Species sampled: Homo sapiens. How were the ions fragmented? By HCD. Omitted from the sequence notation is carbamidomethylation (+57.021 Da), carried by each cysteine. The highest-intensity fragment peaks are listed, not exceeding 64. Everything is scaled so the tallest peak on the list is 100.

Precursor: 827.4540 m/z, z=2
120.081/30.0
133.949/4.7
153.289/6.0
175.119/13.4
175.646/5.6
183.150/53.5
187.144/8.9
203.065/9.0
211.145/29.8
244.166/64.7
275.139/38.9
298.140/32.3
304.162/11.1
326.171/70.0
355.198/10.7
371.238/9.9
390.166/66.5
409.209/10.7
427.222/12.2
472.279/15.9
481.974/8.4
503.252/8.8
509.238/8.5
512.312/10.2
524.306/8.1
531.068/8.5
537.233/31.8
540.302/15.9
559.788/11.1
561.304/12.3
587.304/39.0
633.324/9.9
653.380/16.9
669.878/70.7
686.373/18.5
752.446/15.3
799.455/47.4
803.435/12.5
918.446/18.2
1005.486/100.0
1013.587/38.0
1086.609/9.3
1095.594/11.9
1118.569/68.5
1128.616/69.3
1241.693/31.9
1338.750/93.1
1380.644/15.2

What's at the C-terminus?
Lysine, K.

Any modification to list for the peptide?
Nope.

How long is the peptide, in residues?
A total of 15 residues.

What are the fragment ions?
y(2) = 244.166, y(4) = 472.279, y(5) = 587.304, y(6) = 686.373, y(7) = 799.455, y(9) = 1013.587, y(10) = 1128.616, y(11) = 1241.693, y(12) = 1338.750, y(12)(2+) = 669.878, b(2) = 203.065, y(3)-H2O = 355.198, b(3)-H2O = 298.140, int LP-CO = 183.150, int LP = 211.145, int PLD = 326.171, int PLDT = 427.222, int PLDTL = 540.302

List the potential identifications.
DSLPLDTLLVDVEPK
ID confidence: firm, 99%
Alternatives: none in contention

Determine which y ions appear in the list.
y2, y4, y5, y6, y7, y9, y10, y11 and y12.

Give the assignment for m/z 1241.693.
The ion y(11) accounts for m/z 1241.693: the last 11 residues (LDTLLVDVEPK), charge 1+.

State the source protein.
Small nuclear ribonucleoprotein Sm D1 (SNRPD1, P62314), residues 72 to 86.

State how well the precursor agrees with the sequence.
The expected m/z is 827.4509, making the error +3.7 ppm.